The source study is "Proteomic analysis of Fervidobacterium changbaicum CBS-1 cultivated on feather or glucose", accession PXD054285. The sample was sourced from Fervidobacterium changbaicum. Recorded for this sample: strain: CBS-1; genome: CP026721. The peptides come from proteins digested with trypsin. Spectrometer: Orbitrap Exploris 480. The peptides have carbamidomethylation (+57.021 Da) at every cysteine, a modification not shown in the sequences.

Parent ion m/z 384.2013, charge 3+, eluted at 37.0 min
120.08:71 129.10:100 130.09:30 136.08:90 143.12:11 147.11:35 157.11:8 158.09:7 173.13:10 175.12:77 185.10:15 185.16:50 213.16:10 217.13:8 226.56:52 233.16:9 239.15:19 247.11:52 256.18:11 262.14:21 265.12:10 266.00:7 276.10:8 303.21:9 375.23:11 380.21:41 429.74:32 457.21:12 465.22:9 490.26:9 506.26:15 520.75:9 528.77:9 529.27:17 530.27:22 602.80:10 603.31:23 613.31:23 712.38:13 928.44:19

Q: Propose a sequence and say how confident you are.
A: EYVRPPFDK
How sure: firm

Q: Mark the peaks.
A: F immonium (120.08); y1-H2O (129.10); y1-NH3 (130.09); Y immonium (136.08); y1 (147.11); y2 (262.14); a2 (265.12); y6 2+ (380.21); y7 2+ (429.74); int PPFD (457.21); y4 (506.26); b4-H2O (530.27); y5 (603.31)

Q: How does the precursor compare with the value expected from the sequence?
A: With a calculated m/z of 384.2012, the error comes to +0.2 ppm.

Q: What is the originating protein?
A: Glycosyl transferase family 1 (CBS1_00240, A0ABX5QPF0), residues 177 to 185.

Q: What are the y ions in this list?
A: y1, y2, y4, y5, y6 and y7.

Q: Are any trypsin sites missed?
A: No site was missed.